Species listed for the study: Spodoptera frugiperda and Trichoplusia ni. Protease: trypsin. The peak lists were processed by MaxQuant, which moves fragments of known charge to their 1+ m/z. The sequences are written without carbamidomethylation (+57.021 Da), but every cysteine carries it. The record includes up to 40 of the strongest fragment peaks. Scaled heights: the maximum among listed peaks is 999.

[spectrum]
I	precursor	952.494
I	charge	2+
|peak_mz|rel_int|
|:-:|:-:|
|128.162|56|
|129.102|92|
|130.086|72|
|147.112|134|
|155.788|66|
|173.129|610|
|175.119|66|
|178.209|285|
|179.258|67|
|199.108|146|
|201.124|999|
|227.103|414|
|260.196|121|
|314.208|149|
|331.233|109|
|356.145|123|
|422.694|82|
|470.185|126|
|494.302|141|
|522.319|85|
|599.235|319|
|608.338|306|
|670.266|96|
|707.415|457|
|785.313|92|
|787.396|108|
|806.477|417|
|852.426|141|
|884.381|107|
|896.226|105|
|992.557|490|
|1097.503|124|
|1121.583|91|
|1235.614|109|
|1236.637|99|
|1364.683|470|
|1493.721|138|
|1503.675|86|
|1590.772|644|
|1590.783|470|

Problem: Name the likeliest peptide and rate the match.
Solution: SILPEENEWVVNYALK
Probability correct: 99%
Not ruled out: nothing close

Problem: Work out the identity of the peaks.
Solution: y_1-18 (129.102); y_1-17 (130.086); y_1 (147.112); a_2 (173.129); PE-28 internal (199.108); b_2 (201.124); PE internal (227.103); y_2 (260.196); b_3 (314.208); y_3 (331.233); PEE internal (356.145); PEEN internal (470.185); y_4 (494.302); PEENE internal (599.235); y_5 (608.338); y_6 (707.415); PEENEW internal (785.313); y_7 (806.477); y_14^2 (852.426); y_8 (992.557); y_9 (1121.583); y_11 (1364.683); y_12 (1493.721); y_13 (1590.783)

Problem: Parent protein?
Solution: Uncharacterized protein LOC126912158 (LOC126912158, A0A9R0E4K8, Spodoptera frugiperda), residues 552 to 567; the same sequence is also encoded elsewhere (other genes: 2).

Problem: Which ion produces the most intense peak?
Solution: Peak at m/z 201.124, assigned b_2: the first 2 residues (SI), charge 1+.